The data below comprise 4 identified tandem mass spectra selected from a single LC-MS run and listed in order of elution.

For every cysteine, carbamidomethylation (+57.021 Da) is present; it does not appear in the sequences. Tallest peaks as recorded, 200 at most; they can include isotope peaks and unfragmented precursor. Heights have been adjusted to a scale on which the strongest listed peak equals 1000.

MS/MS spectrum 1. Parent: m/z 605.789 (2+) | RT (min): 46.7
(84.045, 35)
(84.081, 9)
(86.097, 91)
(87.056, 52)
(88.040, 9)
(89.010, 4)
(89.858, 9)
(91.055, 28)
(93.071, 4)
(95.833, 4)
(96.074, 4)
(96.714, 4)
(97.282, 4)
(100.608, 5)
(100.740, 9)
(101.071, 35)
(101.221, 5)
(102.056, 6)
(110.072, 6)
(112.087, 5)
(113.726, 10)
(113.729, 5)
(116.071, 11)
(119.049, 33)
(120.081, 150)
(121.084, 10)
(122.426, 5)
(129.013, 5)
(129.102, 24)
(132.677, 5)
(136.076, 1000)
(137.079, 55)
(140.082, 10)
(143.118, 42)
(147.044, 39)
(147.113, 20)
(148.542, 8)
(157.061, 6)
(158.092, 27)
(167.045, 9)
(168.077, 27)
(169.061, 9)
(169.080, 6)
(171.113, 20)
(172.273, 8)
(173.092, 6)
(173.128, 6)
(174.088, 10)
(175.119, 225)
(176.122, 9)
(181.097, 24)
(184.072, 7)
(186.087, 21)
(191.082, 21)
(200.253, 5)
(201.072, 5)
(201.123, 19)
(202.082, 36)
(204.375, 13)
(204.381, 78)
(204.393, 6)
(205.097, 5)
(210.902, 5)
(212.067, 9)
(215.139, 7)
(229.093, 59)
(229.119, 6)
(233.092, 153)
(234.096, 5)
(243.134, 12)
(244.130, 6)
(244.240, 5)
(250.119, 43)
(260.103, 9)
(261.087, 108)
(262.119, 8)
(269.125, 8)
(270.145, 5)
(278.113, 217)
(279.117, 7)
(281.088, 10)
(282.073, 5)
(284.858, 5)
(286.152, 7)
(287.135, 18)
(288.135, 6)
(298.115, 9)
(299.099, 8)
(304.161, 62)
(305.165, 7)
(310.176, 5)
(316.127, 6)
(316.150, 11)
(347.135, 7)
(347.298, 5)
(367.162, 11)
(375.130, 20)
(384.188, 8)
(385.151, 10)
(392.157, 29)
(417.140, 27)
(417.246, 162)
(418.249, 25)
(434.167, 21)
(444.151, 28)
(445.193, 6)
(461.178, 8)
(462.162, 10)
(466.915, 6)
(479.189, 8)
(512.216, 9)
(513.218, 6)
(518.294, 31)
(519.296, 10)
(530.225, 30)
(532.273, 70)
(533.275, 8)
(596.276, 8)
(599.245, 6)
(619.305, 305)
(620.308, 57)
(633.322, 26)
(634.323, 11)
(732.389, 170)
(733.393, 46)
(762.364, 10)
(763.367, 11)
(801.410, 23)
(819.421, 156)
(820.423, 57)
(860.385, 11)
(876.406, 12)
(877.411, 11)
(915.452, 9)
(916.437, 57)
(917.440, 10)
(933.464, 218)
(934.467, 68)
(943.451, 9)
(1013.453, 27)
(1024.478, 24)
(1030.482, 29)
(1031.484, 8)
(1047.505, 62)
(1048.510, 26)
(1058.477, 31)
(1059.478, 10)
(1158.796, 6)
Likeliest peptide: YNNSLSDIER
Confidence: firm
Close rivals: none
Mods: none | Elemental formula: C50H79N15O20 | Cleavages seen: 9 of 9 | Residues whose order the peaks leave open: none
Identified fragments: [(84.045, "imm. E-H2O"), (86.097, "imm. L/I"), (87.056, "imm. N"), (88.040, "imm. D"), (102.056, "imm. E"), (112.087, "imm. R-NH3"), (136.076, "imm. Y"), (137.079, "imm. Y iso1"), (158.092, "y1-NH3"), (173.128, "SL-CO internal"), (174.088, "NS-CO internal"), (175.119, "y1"), (176.122, "y1 iso1"), (184.072, "NS-H2O internal"), (201.123, "SL internal"), (202.082, "NS internal"), (215.139, "IE-CO internal"), (229.093, "NN internal"), (229.119, "DI internal"), (243.134, "IE internal"), (250.119, "a2"), (260.103, "b2-H2O"), (261.087, "b2-NH3"), (278.113, "b2"), (279.117, "b2 iso1"), (286.152, "y2-H2O"), (287.135, "y2-NH3"), (298.115, "NNS-H2O internal"), (304.161, "y2"), (305.165, "y2 iso1"), (316.127, "NNS internal"), (316.150, "LSD internal"), (375.130, "b3-NH3"), (392.157, "b3"), (417.246, "y3"), (418.249, "y3 iso1"), (445.193, "SDIE internal"), (461.178, "b4-H2O"), (462.162, "b4-NH3"), (479.189, "b4"), (532.273, "y4"), (533.275, "y4 iso1"), (619.305, "y5"), (620.308, "y5 iso1"), (732.389, "y6"), (733.393, "y6 iso1"), (801.410, "y7-H2O"), (819.421, "y7"), (820.423, "y7 iso1"), (915.452, "y8-H2O"), (916.437, "y8-NH3"), (917.440, "y8-NH3 iso1"), (933.464, "y8"), (934.467, "y8 iso1"), (1030.482, "y9-NH3"), (1031.484, "y9-NH3 iso1"), (1047.505, "y9"), (1048.510, "y9 iso1")]
Apparently also in the isolation window: QGFNEDTLER, 2+, precursor 604.78. Ions: b2 186.087, y4 518.294, y5 633.322, y6 762.364, y7 876.406

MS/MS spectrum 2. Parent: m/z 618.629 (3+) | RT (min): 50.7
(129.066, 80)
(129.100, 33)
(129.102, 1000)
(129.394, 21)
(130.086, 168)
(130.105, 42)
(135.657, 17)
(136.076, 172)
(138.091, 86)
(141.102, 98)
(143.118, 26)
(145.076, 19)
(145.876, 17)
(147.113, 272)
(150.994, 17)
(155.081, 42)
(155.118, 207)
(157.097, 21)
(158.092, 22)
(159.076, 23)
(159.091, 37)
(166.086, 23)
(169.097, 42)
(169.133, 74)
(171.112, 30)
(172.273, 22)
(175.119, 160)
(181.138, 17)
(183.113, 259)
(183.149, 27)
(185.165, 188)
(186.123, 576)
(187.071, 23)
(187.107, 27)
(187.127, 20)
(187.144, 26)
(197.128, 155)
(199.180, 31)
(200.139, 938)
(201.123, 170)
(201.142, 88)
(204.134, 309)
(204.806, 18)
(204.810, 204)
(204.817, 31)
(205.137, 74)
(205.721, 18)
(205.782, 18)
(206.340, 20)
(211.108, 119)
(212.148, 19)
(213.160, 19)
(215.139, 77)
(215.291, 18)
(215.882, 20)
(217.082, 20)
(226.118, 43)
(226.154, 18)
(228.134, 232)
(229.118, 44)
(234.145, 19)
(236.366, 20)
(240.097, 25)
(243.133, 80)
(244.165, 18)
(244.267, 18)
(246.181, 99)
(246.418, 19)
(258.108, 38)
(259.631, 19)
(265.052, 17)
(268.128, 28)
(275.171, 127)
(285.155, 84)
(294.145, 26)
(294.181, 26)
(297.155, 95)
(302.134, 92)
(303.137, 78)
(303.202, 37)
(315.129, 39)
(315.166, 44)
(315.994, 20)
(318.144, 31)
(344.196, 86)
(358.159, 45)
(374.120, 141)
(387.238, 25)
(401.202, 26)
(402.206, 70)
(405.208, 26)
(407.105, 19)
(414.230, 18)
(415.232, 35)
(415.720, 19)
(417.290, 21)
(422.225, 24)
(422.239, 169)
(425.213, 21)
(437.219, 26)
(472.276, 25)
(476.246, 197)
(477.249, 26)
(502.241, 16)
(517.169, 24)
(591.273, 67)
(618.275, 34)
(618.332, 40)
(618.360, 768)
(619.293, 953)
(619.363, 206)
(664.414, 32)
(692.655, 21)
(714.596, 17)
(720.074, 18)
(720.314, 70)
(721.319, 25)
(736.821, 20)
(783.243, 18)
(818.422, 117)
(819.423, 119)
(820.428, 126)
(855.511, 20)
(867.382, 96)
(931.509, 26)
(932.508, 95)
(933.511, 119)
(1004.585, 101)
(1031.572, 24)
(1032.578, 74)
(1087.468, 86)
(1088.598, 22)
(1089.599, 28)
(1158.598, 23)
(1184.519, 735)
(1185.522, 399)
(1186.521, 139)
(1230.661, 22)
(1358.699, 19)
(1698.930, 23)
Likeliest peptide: NLGAEGKPGYFEDATER
Confidence: firm
Close rivals: none
Mods: none | Elemental formula: C80H120N22O29 | Cleavages seen: 10 of 16 | Residues whose order the peaks leave open: N1-L2, A4-K7, G9-Y10, T15-E16
Identified fragments: [(136.076, "imm. Y"), (158.092, "y1-NH3"), (175.119, "y1"), (200.139, "a2"), (201.142, "a2 iso1"), (211.108, "b2-NH3"), (228.134, "b2"), (240.097, "GAE-H2O internal"), (258.108, "GAE internal"), (268.128, "b3-NH3"), (285.155, "b3"), (297.155, "EGK-H2O internal"), (302.134, "ATE internal"), (315.129, "GAEG internal"), (315.166, "EGK internal"), (318.144, "PGY internal"), (405.208, "y3"), (476.246, "y4"), (477.249, "y4 iso1"), (591.273, "y5"), (720.314, "y6"), (721.319, "y6 iso1"), (867.382, "y7"), (1087.468, "y9"), (1184.519, "y10"), (1185.522, "y10 iso1"), (1186.521, "y10 iso2")]

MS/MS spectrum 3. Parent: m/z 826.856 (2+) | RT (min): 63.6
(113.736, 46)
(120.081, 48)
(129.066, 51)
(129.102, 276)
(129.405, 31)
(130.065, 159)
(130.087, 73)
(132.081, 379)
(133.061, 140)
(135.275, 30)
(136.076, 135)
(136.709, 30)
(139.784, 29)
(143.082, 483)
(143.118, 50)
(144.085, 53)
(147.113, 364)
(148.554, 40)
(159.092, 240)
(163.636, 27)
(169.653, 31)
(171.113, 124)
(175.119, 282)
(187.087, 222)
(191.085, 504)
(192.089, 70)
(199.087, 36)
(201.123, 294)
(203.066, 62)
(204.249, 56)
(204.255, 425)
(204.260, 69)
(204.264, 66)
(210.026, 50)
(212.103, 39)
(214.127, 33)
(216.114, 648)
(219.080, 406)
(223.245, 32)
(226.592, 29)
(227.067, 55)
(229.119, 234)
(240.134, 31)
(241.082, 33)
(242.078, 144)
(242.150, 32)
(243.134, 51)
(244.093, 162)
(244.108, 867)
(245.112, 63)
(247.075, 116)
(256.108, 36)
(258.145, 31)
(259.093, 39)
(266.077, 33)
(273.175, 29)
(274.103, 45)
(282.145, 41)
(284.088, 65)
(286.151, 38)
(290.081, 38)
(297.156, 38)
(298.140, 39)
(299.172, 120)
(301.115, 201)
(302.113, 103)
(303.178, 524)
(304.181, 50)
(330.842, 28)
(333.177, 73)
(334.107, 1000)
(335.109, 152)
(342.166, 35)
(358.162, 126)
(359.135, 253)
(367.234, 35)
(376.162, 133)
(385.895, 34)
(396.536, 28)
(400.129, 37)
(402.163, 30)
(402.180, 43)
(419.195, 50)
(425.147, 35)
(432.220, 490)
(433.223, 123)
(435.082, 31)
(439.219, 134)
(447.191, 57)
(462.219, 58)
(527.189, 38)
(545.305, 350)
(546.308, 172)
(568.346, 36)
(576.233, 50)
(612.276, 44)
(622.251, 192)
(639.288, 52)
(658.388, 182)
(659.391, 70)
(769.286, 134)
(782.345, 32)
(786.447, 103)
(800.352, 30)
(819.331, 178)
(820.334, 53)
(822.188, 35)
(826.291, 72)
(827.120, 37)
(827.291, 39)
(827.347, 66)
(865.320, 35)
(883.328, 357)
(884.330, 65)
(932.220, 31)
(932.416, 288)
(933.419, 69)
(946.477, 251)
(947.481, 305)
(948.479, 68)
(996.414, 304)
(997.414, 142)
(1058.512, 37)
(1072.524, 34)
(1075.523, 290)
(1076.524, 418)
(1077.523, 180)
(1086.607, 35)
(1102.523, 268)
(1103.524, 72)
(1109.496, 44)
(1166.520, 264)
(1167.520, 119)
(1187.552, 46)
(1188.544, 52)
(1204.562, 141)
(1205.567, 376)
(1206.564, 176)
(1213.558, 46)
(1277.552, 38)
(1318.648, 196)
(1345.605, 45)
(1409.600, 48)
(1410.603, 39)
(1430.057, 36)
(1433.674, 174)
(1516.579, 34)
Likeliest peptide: GWDQGLLNM[Oxidation]CEGEK
Confidence: firm
Close rivals: none
Mods: oxidation on M9 | Elemental formula: C68H105N19O25S2 | Cleavages seen: 11 of 13 | Residues whose order the peaks leave open: G1-W2, G12-E13
Identified fragments: [(129.102, "y1-H2O"), (130.087, "y1-NH3"), (147.113, "y1"), (159.092, "imm. W"), (216.114, "a2"), (244.108, "b2"), (245.112, "b2 iso1"), (258.145, "y2-H2O"), (299.172, "QGL internal"), (301.115, "DQG internal"), (333.177, "y3"), (359.135, "b3"), (462.219, "y4"), (527.189, "b5-NH3"), (622.251, "y5"), (639.288, "b6-H2O"), (769.286, "y6"), (819.331, "y7-CH4SO"), (820.334, "y7-CH4SO iso1"), (865.320, "y7-H2O"), (883.328, "y7"), (884.330, "y7 iso1"), (932.416, "y8-CH4SO"), (933.419, "y8-CH4SO iso1"), (996.414, "y8"), (997.414, "y8 iso1"), (1102.523, "y10-CH4SO"), (1103.524, "y10-CH4SO iso1"), (1109.496, "y9"), (1166.520, "y10"), (1167.520, "y10 iso1"), (1277.552, "y11-NH3"), (1345.605, "y12-CH4SO"), (1409.600, "y12"), (1410.603, "y12 iso1")]
Apparently also in the isolation window: SMDLEECQIIEQR, 2+, precursor 825.88. Ions: y1 175.119, b2 219.080, y2 303.178, b3 334.107, y3 432.220, b4 447.191, y4 545.305, b5 576.233, y5 658.388, y6 786.447, y7 946.477, y8 1075.523, y9 1204.562

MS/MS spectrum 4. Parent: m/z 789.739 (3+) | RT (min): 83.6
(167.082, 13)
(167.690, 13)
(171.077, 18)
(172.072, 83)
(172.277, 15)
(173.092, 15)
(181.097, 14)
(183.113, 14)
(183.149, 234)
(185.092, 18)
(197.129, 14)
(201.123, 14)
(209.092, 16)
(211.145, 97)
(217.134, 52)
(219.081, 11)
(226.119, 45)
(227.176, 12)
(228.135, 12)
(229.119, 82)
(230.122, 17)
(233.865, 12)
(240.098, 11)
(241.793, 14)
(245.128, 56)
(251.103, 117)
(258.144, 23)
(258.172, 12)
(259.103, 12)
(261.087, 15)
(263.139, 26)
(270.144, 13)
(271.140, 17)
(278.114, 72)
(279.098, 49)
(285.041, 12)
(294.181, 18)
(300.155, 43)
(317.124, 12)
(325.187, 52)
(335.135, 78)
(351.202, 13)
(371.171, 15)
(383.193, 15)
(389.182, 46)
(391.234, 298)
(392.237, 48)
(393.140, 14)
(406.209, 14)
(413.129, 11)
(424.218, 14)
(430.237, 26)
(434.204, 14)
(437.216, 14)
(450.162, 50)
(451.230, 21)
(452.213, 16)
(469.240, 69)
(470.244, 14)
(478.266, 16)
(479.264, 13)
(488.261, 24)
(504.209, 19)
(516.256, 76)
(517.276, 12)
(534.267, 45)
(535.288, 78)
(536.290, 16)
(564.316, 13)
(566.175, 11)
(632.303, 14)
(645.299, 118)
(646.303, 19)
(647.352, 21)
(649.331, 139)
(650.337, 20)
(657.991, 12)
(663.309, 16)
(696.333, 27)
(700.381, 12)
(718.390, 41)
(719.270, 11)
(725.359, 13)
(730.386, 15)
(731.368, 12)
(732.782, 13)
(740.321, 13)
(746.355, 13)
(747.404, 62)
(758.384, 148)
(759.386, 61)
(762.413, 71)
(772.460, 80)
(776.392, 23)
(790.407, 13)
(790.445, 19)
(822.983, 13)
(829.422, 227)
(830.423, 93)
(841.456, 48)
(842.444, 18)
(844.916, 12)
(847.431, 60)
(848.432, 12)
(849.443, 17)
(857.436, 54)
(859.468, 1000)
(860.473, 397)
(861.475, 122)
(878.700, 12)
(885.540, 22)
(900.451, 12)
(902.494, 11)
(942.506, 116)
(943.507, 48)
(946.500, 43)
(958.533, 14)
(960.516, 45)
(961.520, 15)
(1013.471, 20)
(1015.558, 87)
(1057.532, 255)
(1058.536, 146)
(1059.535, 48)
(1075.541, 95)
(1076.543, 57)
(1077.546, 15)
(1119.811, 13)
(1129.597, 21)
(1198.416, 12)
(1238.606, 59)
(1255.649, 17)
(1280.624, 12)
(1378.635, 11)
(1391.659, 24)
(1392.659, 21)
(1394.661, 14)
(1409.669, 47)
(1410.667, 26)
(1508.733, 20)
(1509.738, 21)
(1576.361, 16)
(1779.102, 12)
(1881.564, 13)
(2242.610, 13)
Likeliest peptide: EPGLHELALDYNGVPLNGSPFK
Confidence: firm
Close rivals: none
Mods: none | Elemental formula: C108H163N27O33 | Cleavages seen: 16 of 21 | Residues whose order the peaks leave open: E1-H5, F21-K22
Identified fragments: [(167.082, "SP-H2O internal"), (172.072, "NG internal"), (183.149, "PL-CO internal"), (185.092, "SP internal"), (197.129, "VP internal"), (201.123, "LD-CO internal"), (209.092, "b2-H2O"), (211.145, "PL internal"), (217.134, "PF-CO internal"), (228.135, "LN internal"), (229.119, "LD internal"), (230.122, "LD internal iso1"), (245.128, "PF internal"), (251.103, "DY-CO internal"), (259.103, "NGS internal"), (271.140, "NGV internal"), (278.114, "YN internal"), (279.098, "DY internal"), (294.181, "y2"), (300.155, "ALD internal"), (325.187, "PLN internal"), (335.135, "YNG internal"), (389.182, "GSPF internal"), (391.234, "y3"), (392.237, "y3 iso1"), (393.140, "DYN internal"), (424.218, "b8^2+"), (430.237, "y8^2+"), (434.204, "YNGV internal"), (437.216, "GLHE internal"), (450.162, "DYNG internal"), (451.230, "HELA internal"), (469.240, "PLNGS internal"), (470.244, "PLNGS internal iso1"), (478.266, "y4"), (516.256, "b5-H2O"), (517.276, "y5-H2O"), (534.267, "b5"), (535.288, "y5"), (536.290, "y5 iso1"), (632.303, "y6-NH3"), (645.299, "b6-H2O"), (646.303, "b6-H2O iso1"), (647.352, "PGLHEL internal"), (649.331, "y6"), (650.337, "y6 iso1"), (663.309, "b6"), (696.333, "b13-H2O^2+"), (746.355, "b14-NH3^2+"), (758.384, "b7-H2O"), (759.386, "b7-H2O iso1"), (762.413, "y7"), (776.392, "b7"), (829.422, "b8-H2O"), (830.423, "b8-H2O iso1"), (841.456, "y8-H2O"), (842.444, "y8-NH3"), (847.431, "b8"), (848.432, "b8 iso1"), (859.468, "y8"), (860.473, "y8 iso1"), (861.475, "y8 iso2"), (942.506, "b9-H2O"), (943.507, "b9-H2O iso1"), (958.533, "y9"), (960.516, "b9"), (961.520, "b9 iso1"), (1015.558, "y10"), (1057.532, "b10-H2O"), (1058.536, "b10-H2O iso1"), (1059.535, "b10-H2O iso2"), (1075.541, "b10"), (1076.543, "b10 iso1"), (1077.546, "b10 iso2"), (1129.597, "y11"), (1238.606, "b11"), (1391.659, "b13-H2O"), (1392.659, "b13-H2O iso1"), (1409.669, "b13"), (1410.667, "b13 iso1"), (1508.733, "b14"), (1509.738, "b14 iso1")]

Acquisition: Digest: trypsin. The instrument used was Q Exactive.